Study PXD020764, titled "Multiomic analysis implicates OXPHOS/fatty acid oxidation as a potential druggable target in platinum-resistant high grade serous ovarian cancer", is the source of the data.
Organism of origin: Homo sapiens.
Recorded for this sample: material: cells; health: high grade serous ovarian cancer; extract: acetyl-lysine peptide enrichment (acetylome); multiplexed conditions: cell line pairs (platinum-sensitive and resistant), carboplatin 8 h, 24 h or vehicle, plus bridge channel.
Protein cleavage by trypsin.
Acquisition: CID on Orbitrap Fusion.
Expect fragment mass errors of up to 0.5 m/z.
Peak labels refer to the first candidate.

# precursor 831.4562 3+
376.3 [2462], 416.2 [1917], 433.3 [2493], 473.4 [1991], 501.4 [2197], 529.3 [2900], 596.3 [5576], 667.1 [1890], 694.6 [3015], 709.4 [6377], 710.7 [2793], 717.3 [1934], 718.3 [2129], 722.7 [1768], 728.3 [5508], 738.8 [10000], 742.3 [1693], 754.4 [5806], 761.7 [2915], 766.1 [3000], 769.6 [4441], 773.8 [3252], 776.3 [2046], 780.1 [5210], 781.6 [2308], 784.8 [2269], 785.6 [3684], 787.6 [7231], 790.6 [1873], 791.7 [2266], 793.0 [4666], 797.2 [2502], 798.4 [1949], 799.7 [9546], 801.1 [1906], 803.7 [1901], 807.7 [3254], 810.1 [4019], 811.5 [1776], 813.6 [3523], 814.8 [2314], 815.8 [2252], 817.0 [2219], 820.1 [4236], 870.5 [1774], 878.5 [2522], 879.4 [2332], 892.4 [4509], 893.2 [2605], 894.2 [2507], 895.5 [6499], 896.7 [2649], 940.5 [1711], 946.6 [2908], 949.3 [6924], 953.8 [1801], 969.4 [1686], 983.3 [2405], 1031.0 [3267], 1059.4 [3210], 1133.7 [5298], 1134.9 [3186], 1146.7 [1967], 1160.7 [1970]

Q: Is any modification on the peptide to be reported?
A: Yes, the peptide carries a TMT 6/10/11-plex tag on the N-terminus, carbamidomethylation on C6 and a TMT 6/10/11-plex tag on K18.

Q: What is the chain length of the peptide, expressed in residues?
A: 18 residues.

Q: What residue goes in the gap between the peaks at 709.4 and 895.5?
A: They sit 186.1 apart, and that matches tryptophan (W) (residue mass 186.1).

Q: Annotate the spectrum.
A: y(1) at 376.3; y(2)-NH3 at 416.2; y(2) at 433.3; y(3) at 596.3; y(9)²⁺ at 667.1; y(4) at 709.4; y(10)²⁺ at 717.3; y(11)²⁺ at 773.8; b(13)-H2O²⁺ at 790.6; b(13)²⁺ at 799.7; y(5)-NH3 at 878.5; b(14)²⁺ at 892.4; y(5) at 895.5; b(7) at 946.6; b(15)²⁺ at 949.3; y(16)²⁺ or b(16)²⁺ at 1031.0; b(17)²⁺ or b(8) at 1059.4; y(8) at 1146.7; b(9) at 1160.7

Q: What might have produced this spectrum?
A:
1. (+229.16)-TTAGLC(+57.02)LLTWGGHWLYGK(+229.16)	high, 99%

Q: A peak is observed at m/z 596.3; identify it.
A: Peak m/z 596.3 -> y(3): the last 3 residues (YGK), charge 1+.